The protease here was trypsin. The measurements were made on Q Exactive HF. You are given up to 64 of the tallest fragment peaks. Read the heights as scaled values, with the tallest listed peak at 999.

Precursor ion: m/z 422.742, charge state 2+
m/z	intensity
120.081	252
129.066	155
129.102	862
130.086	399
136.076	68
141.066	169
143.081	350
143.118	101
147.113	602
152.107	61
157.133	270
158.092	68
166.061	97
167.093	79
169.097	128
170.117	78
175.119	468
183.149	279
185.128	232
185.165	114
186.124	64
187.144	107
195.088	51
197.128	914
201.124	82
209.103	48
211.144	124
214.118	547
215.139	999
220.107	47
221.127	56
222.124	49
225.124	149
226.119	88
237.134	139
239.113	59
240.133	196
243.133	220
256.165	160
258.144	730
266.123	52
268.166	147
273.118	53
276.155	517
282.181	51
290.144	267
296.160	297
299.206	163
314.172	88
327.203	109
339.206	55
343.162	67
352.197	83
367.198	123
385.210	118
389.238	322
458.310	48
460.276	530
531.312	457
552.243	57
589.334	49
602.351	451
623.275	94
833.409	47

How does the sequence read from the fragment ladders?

In neutral form, the 2+ precursor at m/z 422.742 has a mass of 843.469 Da.

The y-ion series, read from the C-terminus, with a start of 19.018 (water plus a proton):
y1 147.113: +128.095 = K
y2 276.155: +129.042 = E
y3 389.238: +113.083 = L/I
y4 460.276: +71.038 = A
y5 531.312: +71.036 = A
y6 602.351: +71.039 = A
Gap from the last y ion to MH+: 242.13 = a gap that fits E + L/I, or K + N (order open)

From the N-terminus, the b series, with one proton (1.007) as its origin:
b2 243.133: +242.126 = a gap that fits E + L/I, or K + N (order open)
b3 314.172: +71.039 = A
b4 385.210: +71.038 = A

Putting the steps together: (242.126 Da)AAALEK. This is not a full sequence. Each L may be isoleucine.

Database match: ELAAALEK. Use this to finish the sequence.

The gap of 242.126 is EL, calculated 242.127.
Calculated mass 843.470 Da; observed 843.469 Da.

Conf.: near certain, 99%
Assignments:
147.11 y1
276.16 y2
389.24 y3
460.28 y4
531.31 y5
602.35 y6
243.13 b2
314.17 b3
385.21 b4
129.10 y1-H2O
130.09 y1-NH3
258.14 y2-H2O
225.12 b2-H2O
296.16 b3-H2O
367.20 b4-H2O
215.14 a2
143.08 internal-AA
157.13 internal-LA-CO
185.13 internal-LA
214.12 internal-AAA
256.17 internal-LAA
327.20 internal-LAAA